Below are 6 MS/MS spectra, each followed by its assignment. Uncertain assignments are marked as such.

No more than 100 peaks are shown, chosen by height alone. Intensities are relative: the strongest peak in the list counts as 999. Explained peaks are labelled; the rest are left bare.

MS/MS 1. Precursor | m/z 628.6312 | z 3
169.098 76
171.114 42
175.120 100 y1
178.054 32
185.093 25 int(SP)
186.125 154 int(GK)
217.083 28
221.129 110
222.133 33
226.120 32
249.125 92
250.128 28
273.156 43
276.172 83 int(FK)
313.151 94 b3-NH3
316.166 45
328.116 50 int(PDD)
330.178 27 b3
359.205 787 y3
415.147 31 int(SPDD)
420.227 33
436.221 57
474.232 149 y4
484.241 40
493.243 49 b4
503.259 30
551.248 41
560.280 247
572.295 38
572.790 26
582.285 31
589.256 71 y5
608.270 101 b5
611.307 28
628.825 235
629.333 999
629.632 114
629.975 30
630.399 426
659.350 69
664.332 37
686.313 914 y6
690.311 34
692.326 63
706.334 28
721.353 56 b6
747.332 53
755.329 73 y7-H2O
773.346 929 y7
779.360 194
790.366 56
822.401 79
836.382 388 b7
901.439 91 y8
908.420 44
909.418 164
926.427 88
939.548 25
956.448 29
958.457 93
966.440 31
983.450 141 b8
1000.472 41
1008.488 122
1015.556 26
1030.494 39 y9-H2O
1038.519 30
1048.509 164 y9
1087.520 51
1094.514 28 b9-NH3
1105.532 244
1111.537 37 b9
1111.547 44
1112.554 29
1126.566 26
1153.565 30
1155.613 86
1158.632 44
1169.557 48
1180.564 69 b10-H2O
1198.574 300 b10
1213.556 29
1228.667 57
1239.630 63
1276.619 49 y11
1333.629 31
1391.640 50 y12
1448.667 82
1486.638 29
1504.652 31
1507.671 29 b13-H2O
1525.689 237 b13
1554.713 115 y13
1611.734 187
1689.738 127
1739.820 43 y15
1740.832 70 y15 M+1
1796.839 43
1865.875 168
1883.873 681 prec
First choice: [Carbamidomethyl]-SGKYDLDFKSPDDPSR, low; or SGKYDLDFK[Carbamidomethyl]SPDDPSR, very low; or SGK[Carbamidomethyl]YDLDFKSPDDPSR, very low

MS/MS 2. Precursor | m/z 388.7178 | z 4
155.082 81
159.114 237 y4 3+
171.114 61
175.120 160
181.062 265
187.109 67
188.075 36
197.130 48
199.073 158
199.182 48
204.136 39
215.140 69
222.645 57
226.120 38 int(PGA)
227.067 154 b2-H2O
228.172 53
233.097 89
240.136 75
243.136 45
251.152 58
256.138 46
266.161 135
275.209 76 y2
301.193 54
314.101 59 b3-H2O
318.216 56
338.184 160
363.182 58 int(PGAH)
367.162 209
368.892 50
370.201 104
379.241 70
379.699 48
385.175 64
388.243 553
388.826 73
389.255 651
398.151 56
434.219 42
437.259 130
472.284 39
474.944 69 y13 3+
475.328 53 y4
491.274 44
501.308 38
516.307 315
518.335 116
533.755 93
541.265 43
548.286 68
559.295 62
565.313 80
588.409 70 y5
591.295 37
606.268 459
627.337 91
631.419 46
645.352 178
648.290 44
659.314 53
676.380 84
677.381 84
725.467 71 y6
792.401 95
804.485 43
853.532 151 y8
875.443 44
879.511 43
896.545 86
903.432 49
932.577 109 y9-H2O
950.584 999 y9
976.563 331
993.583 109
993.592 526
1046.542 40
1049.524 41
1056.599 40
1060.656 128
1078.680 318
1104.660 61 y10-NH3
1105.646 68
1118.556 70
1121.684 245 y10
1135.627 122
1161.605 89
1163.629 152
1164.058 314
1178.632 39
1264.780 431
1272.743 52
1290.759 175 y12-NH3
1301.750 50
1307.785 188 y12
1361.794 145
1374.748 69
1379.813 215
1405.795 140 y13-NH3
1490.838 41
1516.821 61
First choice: EDSVK[Carbamyl]PGAHLTVKK, low; or EDSVKPGAHLTVK[Carbamyl]K, very low

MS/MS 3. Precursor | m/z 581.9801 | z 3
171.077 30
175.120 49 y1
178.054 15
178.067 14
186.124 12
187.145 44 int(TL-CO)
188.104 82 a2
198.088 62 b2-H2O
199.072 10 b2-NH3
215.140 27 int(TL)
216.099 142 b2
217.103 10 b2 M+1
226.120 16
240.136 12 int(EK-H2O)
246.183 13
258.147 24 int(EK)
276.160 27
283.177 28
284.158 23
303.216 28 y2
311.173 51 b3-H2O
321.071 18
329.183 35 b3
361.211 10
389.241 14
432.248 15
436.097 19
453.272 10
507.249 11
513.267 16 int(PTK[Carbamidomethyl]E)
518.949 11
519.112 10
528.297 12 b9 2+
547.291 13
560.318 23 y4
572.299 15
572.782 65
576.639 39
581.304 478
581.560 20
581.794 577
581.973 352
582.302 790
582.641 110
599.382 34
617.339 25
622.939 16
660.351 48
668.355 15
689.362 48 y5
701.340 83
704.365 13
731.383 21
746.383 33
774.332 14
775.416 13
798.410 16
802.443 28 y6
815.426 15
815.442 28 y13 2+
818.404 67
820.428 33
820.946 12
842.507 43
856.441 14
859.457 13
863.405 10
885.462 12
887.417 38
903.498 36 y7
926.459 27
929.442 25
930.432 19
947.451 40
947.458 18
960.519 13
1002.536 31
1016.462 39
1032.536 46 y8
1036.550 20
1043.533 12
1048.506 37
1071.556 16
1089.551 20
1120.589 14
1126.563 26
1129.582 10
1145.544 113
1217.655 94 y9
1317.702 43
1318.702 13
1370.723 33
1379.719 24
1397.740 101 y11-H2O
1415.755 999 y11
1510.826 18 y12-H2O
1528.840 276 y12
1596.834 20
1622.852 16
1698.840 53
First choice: NTLPTK[Carbamidomethyl]ETIEQEKR, low; or NTLPTKE[Carbamidomethyl]TIEQEKR, very low

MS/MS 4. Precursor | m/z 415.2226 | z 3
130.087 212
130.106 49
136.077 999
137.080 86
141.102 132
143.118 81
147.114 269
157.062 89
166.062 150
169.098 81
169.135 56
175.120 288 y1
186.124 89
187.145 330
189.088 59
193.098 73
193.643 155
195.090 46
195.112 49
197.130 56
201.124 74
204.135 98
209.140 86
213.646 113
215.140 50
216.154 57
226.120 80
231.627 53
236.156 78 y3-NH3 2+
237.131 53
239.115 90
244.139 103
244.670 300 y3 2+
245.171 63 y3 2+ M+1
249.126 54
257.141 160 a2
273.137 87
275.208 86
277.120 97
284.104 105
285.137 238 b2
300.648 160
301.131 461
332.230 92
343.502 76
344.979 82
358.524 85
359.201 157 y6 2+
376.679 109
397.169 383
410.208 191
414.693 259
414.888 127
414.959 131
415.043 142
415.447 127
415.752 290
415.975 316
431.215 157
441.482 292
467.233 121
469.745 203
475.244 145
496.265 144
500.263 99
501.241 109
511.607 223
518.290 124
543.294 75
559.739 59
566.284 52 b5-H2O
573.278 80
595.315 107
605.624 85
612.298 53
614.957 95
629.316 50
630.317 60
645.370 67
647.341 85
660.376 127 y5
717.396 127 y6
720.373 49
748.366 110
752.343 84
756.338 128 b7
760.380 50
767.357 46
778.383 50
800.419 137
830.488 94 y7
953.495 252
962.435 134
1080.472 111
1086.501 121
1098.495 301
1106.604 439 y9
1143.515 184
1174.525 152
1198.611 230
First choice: HFELGGDK[Carbamidomethyl]KR, low; or HFELGGDKK[Carbamidomethyl]R, very low

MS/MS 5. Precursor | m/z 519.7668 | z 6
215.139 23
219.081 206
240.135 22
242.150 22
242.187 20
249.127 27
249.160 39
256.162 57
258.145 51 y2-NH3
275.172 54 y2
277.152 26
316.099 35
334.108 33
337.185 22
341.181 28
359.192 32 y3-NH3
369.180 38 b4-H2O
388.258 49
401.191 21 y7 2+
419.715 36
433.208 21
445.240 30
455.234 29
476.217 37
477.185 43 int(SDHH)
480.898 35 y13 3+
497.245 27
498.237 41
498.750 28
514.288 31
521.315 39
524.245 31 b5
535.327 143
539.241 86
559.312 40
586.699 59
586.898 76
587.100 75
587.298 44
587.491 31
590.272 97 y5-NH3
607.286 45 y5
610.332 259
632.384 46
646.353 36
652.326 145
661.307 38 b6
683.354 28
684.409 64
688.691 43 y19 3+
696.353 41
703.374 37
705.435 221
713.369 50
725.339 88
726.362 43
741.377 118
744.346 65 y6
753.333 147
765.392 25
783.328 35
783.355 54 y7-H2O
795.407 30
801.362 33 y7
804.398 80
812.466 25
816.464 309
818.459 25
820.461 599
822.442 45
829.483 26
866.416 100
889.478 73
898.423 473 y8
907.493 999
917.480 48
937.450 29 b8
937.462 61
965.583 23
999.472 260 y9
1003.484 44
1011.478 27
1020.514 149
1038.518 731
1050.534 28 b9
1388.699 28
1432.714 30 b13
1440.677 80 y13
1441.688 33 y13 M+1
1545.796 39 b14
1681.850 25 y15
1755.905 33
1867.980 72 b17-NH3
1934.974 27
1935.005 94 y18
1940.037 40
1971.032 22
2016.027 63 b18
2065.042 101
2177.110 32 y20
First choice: ALSDHHIYLEGT[Dehydrated]LLKPNMVTPGHAC[Carbamidomethyl]TQK, moderate; or ALSDHHIYLE[Dehydrated]GTLLKPNMVTPGHAC[Carbamidomethyl]TQK, very low

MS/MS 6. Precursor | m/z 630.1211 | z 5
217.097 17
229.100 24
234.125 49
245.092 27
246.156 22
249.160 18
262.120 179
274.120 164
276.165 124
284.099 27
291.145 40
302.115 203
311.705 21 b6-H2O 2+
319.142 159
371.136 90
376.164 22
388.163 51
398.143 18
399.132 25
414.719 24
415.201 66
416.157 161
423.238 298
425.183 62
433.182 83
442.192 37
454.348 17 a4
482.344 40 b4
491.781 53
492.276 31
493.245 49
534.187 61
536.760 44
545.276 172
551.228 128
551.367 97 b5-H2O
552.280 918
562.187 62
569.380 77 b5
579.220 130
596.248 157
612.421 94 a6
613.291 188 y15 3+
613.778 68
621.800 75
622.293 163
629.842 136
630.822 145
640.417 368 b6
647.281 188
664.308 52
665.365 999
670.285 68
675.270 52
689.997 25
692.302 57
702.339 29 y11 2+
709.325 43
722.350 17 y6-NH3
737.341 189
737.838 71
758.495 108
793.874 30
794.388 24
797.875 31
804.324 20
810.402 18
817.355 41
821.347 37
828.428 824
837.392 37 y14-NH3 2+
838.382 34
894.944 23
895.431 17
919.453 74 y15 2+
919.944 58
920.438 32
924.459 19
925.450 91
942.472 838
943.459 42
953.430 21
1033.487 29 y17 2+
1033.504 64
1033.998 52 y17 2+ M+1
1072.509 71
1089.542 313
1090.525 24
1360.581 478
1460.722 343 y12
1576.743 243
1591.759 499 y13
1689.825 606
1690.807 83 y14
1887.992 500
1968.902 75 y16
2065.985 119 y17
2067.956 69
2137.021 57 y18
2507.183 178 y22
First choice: RVIISAPSADAPMFVMGVNHEK[Carbamidomethyl]YDNSLK, very low; or RVIISAPSADAPMFVMGVNH[Carbamidomethyl]EKYDNSLK, very low

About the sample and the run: The biological material was derived from Homo sapiens. enzyme=trypsin. The instrument used was Orbitrap Exploris 480. Where isotope peaks gave a fragment's charge, it was converted to its singly charged m/z.